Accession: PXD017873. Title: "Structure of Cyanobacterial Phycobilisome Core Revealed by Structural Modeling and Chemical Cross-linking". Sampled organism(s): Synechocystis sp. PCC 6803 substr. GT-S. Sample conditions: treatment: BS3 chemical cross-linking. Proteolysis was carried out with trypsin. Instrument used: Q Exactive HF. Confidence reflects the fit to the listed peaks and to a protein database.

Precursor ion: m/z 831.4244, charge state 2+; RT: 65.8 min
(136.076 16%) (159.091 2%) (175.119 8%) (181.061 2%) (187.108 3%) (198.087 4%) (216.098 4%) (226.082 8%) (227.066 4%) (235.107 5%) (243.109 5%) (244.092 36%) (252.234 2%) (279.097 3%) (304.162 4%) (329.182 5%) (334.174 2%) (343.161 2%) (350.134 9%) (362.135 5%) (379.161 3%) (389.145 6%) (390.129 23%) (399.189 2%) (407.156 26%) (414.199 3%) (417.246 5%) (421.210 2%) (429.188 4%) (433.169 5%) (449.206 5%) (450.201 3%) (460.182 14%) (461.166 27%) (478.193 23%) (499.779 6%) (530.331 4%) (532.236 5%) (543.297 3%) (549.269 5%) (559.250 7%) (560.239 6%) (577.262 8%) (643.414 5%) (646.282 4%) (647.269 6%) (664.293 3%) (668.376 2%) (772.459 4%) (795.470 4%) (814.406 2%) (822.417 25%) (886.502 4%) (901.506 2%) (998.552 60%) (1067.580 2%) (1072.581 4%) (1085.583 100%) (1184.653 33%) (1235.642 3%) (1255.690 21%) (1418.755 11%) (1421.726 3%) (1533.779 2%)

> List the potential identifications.
QDYAVSPEELLLER 0.99

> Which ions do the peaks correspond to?
136.076 (immonium Y) | 175.119 (y_1) | 187.108 (int VS) | 216.098 (a_2) | 226.082 (b_2-H2O) | 227.066 (b_2-NH3) | 235.107 (int YA) | 244.092 (b_2) | 279.097 (int DY) | 304.162 (y_2) | 334.174 (int YAV) | 350.134 (int DYA) | 379.161 (a_3) | 389.145 (b_3-H2O) | 390.129 (b_3-NH3) | 407.156 (b_3) | 417.246 (y_3) | 421.210 (int YAVS) | 449.206 (int DYAV) | 450.201 (a_4) | 460.182 (b_4-H2O) | 461.166 (b_4-NH3) | 478.193 (b_4) | 499.779 (y_8^2) | 530.331 (y_4) | 543.297 (y_9^2) | 549.269 (a_5) | 559.250 (b_5-H2O) | 560.239 (b_5-NH3) | 577.262 (b_5) | 643.414 (y_5) | 646.282 (b_6-H2O) | 647.269 (b_6-NH3) | 664.293 (b_6) | 772.459 (y_6) | 822.417 (p-H2O^2) | 901.506 (y_7) | 998.552 (y_8) | 1067.580 (y_9-H2O) | 1085.583 (y_9) | 1184.653 (y_10) | 1255.690 (y_11) | 1418.755 (y_12) | 1533.779 (y_13)